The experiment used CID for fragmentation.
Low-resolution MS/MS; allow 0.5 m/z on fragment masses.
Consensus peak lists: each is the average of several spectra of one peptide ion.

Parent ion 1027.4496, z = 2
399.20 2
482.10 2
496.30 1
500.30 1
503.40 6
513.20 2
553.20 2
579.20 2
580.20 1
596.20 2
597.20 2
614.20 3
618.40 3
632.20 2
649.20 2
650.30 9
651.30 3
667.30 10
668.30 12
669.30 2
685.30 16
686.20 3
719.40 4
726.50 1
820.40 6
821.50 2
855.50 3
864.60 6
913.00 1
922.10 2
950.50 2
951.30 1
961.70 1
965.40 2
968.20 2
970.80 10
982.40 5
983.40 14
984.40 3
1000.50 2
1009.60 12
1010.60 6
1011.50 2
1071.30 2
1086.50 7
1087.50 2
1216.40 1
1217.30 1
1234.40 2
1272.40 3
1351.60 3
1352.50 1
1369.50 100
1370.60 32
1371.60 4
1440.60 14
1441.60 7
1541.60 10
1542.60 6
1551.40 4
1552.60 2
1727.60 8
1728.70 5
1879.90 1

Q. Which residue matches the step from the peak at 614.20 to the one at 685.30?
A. It works out to 71.10, which fits alanine (A) (residue mass 71.04).

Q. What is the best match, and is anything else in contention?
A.
1. NPDGETAPWCYTTDSQLR | firm, 99%

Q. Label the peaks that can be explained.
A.
- y11, 1369.50
- y11 13C, 1370.60
- b7, 685.30
- y8, 983.40
- y12, 1440.60
- b7-17, 668.30
- b7-18, 667.30
- y13, 1541.60
- y17^2+, 970.80
- y15, 1727.60
- y9, 1086.50
- y12 13C, 1441.60
- y7, 820.40
- y15^2+, 864.60
- y4, 503.40
- y13 13C, 1542.60
- y15 13C, 1728.70
- b14, 1551.40
- y6, 719.40
- b7 13C, 686.20
- y8 13C, 984.40
- b6, 614.20
- y15-18^2+, 855.50
- y5, 618.40
- y10, 1272.40
- y11-18, 1351.60
- y7 13C, 821.50
- b14 13C, 1552.60
- y3-17, 399.20
- y9 13C, 1087.50
- b5, 513.20
- b11, 1234.40
- b7-17 13C, 669.30

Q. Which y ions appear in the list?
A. y4, y5, y6, y7, y8, y9, y10, y11, y12, y13, y15 and y17.

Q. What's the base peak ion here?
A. The peak at m/z 1369.50 comes from y11, that is, the last 11 residues (PWCYTTDSQLR), charge 1+.